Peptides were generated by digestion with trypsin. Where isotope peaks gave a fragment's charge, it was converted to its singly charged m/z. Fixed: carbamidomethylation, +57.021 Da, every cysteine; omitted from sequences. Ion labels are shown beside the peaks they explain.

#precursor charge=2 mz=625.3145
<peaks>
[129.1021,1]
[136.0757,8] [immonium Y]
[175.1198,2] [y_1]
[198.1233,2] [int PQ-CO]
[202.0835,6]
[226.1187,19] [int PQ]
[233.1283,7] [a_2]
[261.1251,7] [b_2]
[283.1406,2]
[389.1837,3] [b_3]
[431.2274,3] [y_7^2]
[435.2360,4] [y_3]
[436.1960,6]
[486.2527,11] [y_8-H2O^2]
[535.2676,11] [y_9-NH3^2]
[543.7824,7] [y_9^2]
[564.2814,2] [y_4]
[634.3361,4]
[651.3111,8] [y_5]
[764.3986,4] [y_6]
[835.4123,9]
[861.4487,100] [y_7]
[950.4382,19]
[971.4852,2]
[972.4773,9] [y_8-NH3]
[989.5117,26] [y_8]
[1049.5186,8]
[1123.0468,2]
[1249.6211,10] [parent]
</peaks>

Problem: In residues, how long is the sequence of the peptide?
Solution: Peptide length = 10 residues.

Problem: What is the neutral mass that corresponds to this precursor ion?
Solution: Multiplying (m/z − 1.00728) by 2 gives a neutral mass of 1248.614 Da.

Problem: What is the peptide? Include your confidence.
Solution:
* YPQPLSEYPR (99%)